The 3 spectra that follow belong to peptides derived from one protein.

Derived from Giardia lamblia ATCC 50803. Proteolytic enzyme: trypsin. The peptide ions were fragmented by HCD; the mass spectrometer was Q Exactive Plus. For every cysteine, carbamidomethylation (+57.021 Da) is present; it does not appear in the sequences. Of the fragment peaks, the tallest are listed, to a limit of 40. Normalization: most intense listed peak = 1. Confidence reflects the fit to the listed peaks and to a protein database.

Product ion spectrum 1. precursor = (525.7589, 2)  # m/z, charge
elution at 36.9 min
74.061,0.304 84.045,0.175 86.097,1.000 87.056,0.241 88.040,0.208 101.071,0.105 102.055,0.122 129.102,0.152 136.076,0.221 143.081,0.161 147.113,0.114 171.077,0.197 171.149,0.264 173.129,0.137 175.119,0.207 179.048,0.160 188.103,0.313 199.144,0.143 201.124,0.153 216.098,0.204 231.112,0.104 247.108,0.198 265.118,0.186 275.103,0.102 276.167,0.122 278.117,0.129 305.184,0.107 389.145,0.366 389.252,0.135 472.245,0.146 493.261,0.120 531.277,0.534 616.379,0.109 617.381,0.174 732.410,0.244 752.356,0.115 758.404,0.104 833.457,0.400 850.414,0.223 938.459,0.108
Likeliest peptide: EYNLPEGTK - 99%
Ions assigned: y_1 = 147.113, y_3 = 305.184, y_5 = 531.277, y_7 = 758.404, y_1-18 = 129.102, b_2-18 = 275.103, b_3-18 = 389.145, a_1 = 102.055, a_2 = 265.118, Imm-T = 74.061, Imm-E-18 = 84.045, Imm-L/I = 86.097, Imm-N = 87.056, Imm-Y = 136.076

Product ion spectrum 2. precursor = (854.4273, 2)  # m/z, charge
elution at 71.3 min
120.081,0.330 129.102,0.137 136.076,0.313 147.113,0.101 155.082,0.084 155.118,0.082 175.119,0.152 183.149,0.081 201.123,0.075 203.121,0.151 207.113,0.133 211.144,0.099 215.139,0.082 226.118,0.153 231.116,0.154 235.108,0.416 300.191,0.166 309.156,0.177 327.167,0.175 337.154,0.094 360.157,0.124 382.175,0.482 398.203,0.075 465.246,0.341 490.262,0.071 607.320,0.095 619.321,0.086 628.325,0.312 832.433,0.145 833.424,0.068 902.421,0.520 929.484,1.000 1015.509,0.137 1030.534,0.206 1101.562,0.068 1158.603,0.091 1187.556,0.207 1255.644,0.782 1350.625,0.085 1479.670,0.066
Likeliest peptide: AYFAPGATPPGAPSFTR - 99%
Ions assigned: y_1 = 175.119, y_5 = 607.320, y_8 = 832.433, y_9 = 929.484, y_9(2+) = 465.246, y_10 = 1030.534, y_11 = 1101.562, y_13 = 1255.644, y_13(2+) = 628.325, b_2 = 235.108, b_3 = 382.175, y_13-18(2+) = 619.321, a_2 = 207.113, internal-PG = 155.082, internal-APG = 226.118, internal-PGAT = 327.167, Imm-F = 120.081, Imm-Y = 136.076

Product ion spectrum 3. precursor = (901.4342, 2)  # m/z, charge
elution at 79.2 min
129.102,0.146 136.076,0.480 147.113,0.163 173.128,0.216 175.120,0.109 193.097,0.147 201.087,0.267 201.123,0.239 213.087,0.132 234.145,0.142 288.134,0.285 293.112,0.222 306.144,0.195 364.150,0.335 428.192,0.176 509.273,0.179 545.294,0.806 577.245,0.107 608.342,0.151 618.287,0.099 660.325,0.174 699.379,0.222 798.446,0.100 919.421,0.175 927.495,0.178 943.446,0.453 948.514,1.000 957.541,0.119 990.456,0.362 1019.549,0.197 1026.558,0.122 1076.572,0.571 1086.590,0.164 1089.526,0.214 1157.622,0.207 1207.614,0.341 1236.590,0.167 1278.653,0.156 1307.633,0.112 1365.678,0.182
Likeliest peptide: ASFMSAMGAPSGVVQYAK - 99%
Ions assigned: y_1 = 147.113, y_4 = 509.273, y_5 = 608.342, y_9 = 948.514, y_10 = 1019.549, y_11 = 1076.572, y_12 = 1207.614, y_13 = 1278.653, y_14 = 1365.678, b_3 = 306.144, y_1-18 = 129.102, y_2-17 = 201.123, b_3-18 = 288.134, b_6-18 = 577.245, Imm-Y = 136.076

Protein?
Serine carboxypeptidase (GL50803_0010843, A8B7A3, Giardia intestinalis).

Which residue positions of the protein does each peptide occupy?
EYNLPEGTK (166-174), ASFMSAMGAPSGVVQYAK (275-292), AYFAPGATPPGAPSFTR (408-424).

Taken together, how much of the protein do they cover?
44 of 522 residues covered (8%).